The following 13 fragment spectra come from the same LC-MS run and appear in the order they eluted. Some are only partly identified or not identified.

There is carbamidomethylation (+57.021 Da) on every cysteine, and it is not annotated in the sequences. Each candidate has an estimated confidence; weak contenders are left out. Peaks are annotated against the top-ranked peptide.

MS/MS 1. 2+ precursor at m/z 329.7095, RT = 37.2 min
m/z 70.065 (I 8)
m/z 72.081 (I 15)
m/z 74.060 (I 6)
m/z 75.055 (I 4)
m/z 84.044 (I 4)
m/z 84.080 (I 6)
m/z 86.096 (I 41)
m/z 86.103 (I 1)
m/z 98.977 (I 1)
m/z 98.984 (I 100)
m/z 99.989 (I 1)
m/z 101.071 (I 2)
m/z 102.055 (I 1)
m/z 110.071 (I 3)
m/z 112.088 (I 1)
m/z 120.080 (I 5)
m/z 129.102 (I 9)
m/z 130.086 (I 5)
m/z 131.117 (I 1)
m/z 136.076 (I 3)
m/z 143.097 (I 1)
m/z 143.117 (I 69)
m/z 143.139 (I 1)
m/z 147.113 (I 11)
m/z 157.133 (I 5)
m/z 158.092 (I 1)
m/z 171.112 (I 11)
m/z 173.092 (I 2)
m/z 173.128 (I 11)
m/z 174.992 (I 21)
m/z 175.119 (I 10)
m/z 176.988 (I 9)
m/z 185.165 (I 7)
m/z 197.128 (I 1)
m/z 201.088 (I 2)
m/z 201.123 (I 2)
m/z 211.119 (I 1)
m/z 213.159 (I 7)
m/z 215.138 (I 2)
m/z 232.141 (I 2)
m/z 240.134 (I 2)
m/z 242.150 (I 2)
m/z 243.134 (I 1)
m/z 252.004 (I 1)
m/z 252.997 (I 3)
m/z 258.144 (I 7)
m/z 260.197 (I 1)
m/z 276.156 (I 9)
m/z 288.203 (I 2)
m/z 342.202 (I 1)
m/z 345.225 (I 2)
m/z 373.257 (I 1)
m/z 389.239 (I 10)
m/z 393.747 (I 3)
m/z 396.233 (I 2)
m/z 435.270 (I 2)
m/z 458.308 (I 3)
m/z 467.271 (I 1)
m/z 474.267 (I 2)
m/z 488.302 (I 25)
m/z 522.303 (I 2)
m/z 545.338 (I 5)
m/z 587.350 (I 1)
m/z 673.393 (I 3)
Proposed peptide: unidentified

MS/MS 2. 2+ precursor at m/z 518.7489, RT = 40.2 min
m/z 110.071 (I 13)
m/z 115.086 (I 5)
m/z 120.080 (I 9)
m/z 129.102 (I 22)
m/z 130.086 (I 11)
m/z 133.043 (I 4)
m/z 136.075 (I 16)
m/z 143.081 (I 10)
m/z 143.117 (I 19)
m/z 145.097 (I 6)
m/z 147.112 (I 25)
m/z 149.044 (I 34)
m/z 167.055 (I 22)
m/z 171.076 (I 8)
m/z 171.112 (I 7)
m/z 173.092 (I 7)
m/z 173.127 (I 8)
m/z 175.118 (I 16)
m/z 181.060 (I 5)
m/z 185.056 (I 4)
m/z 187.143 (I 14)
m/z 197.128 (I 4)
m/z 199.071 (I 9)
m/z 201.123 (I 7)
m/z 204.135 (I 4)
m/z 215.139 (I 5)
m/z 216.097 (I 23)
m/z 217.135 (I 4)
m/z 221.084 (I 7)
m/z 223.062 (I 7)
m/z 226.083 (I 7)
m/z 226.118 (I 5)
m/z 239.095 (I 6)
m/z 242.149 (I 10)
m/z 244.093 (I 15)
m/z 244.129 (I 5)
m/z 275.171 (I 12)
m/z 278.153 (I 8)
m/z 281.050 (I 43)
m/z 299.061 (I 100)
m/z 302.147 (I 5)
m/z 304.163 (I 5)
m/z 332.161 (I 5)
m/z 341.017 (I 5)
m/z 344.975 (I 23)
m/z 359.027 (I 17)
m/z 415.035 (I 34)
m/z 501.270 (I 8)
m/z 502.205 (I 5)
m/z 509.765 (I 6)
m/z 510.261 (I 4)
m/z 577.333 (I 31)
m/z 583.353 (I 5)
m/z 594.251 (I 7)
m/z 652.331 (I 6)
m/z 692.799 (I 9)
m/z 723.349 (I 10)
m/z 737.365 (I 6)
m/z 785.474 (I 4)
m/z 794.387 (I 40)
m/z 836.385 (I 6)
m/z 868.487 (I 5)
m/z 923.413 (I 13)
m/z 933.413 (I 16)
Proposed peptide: unknown

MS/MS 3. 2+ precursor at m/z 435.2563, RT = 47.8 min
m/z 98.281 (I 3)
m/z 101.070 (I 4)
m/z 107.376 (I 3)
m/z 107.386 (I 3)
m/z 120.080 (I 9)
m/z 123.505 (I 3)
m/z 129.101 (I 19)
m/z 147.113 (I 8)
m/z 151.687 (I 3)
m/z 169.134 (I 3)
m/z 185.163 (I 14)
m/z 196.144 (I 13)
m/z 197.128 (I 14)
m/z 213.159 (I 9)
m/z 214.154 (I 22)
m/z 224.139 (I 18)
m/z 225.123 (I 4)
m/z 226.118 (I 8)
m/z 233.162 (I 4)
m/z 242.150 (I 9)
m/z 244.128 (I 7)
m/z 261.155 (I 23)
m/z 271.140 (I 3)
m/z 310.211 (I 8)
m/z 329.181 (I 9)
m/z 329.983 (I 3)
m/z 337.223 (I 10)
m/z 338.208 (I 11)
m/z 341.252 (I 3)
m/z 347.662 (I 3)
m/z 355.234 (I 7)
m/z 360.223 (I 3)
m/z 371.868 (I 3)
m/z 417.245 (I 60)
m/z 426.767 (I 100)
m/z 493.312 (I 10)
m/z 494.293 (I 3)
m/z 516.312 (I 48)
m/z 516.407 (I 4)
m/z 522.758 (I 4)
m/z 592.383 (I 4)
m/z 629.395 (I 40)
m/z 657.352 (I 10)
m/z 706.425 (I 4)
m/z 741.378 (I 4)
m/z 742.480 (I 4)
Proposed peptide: unassigned
Several fragments fit a peptide of similar m/z: QLIVGVNK (2+), giving 147.113: y1 | 242.150: b2 | 261.155: y2 | 355.234: b3 | 360.223: y3 | 417.245: y4 | 516.312: y5 | 629.395: y6 | 742.480: y7

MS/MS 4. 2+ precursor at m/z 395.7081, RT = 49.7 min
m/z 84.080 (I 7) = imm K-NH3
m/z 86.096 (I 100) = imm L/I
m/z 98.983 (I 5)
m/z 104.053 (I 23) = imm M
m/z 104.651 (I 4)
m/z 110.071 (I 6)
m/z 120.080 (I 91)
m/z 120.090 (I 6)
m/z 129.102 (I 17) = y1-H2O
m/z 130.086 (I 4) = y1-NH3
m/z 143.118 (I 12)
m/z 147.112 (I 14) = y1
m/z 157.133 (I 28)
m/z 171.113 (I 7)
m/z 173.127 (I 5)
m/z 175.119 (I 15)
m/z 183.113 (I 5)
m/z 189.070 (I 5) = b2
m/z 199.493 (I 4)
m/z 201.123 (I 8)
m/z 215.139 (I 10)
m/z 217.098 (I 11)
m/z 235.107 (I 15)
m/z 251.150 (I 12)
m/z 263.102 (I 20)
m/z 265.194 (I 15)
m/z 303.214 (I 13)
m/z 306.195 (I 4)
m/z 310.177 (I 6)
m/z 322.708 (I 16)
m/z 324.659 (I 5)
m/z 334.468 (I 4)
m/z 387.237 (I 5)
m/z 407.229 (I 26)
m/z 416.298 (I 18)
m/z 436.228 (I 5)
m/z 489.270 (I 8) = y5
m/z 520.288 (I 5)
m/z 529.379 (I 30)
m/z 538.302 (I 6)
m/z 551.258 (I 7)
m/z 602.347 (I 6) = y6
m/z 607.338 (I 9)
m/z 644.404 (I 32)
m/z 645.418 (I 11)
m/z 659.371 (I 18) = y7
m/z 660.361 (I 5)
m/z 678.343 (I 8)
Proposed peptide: MGIGGLDK, 80%; alternatively other, 20%

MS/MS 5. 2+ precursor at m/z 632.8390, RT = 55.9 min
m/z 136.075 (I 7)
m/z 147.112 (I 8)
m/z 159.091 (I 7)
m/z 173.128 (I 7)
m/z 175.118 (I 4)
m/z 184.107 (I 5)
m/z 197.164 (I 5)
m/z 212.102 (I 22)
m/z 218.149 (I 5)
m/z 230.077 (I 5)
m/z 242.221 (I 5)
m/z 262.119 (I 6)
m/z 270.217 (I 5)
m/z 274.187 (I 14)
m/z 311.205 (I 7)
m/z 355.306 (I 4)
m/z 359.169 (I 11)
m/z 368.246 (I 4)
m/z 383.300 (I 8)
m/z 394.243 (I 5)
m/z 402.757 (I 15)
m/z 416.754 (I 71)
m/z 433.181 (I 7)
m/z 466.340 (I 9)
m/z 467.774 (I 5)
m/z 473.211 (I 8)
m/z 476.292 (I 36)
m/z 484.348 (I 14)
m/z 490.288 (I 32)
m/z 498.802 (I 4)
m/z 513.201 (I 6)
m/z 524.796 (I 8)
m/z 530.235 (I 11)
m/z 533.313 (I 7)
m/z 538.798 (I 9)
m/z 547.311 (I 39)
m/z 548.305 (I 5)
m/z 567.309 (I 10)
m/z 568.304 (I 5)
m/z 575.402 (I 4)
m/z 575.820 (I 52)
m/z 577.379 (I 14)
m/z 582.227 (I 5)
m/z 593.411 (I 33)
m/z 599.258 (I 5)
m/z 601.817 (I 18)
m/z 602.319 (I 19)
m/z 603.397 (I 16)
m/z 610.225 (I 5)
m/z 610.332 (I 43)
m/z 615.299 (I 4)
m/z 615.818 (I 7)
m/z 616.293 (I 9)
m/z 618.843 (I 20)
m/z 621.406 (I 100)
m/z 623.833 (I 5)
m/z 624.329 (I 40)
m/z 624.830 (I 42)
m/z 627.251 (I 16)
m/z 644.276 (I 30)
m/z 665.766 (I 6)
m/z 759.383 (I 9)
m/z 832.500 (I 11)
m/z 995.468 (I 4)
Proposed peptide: not identified

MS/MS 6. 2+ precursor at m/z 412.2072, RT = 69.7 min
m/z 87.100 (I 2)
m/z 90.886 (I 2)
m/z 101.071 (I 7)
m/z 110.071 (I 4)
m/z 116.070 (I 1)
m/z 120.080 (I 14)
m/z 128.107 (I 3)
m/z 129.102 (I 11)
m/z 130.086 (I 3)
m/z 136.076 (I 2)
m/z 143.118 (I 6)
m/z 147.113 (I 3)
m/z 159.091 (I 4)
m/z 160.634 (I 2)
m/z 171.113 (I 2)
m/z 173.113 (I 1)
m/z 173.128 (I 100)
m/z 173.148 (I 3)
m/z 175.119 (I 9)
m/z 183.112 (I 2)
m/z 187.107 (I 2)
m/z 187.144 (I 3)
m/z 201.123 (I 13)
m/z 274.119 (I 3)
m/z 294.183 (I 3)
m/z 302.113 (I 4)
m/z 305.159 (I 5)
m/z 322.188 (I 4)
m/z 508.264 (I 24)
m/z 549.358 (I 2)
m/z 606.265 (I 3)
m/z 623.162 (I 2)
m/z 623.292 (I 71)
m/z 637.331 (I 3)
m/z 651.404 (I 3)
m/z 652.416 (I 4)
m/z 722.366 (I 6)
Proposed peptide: unidentified

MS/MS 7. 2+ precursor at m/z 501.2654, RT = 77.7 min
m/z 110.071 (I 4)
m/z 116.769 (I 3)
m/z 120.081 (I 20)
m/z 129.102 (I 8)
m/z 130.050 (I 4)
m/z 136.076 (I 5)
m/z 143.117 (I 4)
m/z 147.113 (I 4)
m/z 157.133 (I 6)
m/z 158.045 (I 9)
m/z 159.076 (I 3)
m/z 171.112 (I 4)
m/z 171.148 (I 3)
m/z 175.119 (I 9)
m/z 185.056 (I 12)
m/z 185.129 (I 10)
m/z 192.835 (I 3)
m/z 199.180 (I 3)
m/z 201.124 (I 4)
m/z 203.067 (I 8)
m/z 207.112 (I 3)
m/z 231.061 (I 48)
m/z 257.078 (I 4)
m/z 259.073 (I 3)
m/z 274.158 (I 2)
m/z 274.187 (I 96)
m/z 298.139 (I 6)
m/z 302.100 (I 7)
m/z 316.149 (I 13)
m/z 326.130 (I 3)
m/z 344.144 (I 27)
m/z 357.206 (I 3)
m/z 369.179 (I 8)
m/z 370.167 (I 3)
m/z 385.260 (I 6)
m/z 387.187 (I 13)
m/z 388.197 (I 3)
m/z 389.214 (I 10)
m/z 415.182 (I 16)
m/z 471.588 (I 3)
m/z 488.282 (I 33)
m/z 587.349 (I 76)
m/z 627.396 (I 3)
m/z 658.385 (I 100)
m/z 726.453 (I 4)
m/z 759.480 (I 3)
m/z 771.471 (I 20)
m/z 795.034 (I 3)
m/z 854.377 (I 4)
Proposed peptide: no reliable match

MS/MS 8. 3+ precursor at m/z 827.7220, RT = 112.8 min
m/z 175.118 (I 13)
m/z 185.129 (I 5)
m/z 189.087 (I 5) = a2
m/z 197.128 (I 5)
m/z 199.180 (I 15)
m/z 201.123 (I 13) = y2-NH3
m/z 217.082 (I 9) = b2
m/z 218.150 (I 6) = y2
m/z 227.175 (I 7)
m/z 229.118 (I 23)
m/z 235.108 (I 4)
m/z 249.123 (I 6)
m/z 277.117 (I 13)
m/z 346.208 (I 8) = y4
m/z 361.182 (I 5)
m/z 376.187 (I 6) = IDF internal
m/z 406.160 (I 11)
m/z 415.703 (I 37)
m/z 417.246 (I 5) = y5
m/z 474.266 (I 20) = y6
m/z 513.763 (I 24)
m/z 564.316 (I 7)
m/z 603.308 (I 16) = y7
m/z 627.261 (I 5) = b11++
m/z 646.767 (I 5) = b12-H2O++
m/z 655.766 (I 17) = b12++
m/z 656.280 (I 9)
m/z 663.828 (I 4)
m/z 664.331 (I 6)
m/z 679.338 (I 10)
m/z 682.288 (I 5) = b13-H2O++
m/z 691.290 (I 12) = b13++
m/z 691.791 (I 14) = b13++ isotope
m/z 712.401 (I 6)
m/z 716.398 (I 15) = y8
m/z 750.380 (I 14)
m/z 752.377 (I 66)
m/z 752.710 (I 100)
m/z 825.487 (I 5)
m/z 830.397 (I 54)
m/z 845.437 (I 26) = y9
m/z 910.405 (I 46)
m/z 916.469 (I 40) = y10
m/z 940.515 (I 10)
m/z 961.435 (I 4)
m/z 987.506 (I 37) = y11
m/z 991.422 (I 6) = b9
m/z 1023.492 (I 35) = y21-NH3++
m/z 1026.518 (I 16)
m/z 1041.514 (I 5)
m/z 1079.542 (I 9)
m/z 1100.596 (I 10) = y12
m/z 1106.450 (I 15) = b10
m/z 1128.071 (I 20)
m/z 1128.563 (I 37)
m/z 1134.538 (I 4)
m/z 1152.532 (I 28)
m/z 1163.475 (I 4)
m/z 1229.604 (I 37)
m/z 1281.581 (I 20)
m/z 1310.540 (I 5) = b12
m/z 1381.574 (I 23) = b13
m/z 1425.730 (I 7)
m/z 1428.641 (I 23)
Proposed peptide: SEDSTKDDIDFGALAAEIEGAGAAK, 99%
Chemical formula: C104H165N27O43 | Intensity explained: 33% | Backbone bonds with an ion: 15 of 24

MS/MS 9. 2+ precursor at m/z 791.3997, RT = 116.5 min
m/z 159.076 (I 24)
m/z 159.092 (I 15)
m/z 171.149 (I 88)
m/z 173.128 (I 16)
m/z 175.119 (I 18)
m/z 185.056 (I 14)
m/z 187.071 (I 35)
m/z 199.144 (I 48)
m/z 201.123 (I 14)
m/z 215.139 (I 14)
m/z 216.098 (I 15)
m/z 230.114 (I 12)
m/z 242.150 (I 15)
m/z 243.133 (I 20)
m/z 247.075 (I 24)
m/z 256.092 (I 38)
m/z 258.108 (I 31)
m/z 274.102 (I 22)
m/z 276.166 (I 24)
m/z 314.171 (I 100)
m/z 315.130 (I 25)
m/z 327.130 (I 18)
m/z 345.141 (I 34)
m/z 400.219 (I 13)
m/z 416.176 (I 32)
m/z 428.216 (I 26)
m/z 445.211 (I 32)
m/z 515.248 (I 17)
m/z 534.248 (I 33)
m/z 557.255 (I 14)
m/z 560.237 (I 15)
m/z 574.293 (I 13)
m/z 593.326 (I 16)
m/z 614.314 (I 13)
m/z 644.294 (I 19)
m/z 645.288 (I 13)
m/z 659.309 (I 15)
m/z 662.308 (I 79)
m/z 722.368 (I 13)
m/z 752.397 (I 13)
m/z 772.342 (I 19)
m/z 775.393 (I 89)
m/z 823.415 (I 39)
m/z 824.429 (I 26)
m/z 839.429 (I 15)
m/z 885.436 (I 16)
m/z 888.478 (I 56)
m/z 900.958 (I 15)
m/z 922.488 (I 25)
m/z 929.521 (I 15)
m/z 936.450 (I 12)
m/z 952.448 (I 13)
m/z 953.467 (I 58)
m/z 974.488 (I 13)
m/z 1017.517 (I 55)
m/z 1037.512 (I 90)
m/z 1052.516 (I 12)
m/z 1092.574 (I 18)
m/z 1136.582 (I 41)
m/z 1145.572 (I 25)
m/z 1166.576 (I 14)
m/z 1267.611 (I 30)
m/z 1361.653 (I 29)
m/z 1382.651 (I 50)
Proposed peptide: none found
Several fragments fit a peptide of similar m/z: DAAGLESQLQDTQELLQEETR (3+), giving 175.119: y1 | 187.071: b2 | 258.108: b3 | 276.166: y2 | 315.130: b4 | 428.216: b5 | 534.248: y4 | 557.255: b6 | 662.308: y5 | 772.342: b8 | 775.393: y6 | 885.436: b9 | 888.478: y7 | 1017.517: y8 | 1145.572: y9 | 1361.653: y11

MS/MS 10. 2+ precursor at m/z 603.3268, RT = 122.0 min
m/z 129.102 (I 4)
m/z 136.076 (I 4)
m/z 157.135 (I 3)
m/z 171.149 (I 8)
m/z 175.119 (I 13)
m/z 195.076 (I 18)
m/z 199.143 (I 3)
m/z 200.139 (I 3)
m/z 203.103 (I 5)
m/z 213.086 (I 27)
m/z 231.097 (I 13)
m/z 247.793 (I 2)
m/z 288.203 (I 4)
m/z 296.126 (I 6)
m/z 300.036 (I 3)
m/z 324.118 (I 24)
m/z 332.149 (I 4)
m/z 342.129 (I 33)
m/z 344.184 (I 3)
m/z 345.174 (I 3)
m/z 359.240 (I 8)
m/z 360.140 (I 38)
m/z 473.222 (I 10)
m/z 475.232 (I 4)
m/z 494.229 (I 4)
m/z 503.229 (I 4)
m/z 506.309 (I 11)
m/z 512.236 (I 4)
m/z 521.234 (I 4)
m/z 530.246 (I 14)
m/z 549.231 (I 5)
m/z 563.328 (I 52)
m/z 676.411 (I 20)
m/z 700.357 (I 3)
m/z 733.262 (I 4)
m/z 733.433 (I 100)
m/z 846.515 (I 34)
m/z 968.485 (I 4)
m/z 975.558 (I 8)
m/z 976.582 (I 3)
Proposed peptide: unknown

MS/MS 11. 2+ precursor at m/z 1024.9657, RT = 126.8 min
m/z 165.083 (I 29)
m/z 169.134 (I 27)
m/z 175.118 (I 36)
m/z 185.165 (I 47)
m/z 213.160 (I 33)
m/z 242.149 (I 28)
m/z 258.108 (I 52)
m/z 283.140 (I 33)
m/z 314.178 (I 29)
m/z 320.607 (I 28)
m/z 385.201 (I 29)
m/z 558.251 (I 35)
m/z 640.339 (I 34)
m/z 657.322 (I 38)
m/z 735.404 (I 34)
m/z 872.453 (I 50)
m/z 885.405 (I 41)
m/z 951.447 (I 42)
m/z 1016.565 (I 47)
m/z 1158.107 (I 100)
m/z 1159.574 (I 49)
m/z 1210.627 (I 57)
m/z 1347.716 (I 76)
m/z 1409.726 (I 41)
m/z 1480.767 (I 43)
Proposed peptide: none found

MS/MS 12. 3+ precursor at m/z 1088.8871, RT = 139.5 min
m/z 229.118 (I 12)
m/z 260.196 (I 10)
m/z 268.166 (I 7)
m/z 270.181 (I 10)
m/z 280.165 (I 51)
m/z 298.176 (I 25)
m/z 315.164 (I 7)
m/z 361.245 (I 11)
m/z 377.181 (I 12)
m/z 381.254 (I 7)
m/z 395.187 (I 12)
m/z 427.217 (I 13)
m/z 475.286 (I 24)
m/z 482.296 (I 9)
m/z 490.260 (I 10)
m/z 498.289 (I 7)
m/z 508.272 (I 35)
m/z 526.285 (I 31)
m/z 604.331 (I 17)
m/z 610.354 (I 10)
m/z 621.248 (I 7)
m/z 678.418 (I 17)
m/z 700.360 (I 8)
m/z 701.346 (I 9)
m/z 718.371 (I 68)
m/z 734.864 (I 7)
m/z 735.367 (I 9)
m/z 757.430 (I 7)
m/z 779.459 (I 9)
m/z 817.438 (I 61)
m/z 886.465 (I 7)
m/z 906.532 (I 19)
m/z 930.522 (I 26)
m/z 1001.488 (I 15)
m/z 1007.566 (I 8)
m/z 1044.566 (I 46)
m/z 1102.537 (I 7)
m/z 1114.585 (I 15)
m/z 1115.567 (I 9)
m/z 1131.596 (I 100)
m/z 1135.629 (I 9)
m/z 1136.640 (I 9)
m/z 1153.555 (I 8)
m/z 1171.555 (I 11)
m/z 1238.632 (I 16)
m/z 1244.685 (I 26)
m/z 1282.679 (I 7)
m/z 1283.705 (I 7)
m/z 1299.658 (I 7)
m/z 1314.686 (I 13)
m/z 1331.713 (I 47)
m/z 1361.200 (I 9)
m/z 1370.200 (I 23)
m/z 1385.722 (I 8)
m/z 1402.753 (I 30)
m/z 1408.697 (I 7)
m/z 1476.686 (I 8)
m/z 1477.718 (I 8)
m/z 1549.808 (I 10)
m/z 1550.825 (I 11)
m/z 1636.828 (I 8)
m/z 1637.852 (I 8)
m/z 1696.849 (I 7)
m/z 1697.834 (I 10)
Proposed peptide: no confident match
Several fragments fit a peptide of similar m/z: EVPSLPLGLTGAFEDTSFASLSNLVNENTLK (3+), giving 229.118: b2 | 260.196: y2 | 361.245: y3 | 475.286: y4 | 526.285: b5 | 604.331: y5 | 718.371: y6 | 817.438: y7 | 906.532: b9 | 930.522: y8 | 1044.566: y9 | 1131.596: y10 | 1135.629: b12 | 1244.685: y11 | 1331.713: y12 | 1402.753: y13

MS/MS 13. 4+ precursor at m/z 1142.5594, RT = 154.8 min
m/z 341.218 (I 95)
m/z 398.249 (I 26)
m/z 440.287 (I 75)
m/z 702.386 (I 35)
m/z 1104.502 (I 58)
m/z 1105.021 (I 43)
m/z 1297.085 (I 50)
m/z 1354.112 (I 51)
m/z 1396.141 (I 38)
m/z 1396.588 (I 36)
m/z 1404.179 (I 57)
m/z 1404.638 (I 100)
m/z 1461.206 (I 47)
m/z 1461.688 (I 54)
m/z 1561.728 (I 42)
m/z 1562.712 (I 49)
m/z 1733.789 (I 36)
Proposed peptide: unassigned

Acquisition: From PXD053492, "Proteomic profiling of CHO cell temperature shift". This one is from Cricetulus griseus. The sample: strain: CHO-K1 (monoclonal antibody producing); material: cells; medium: SFM-II; treatment: temperature shift to 31 °C. Proteins were cut into peptides with trypsin. Acquisition details: instrument Orbitrap Eclipse, fragmentation HCD.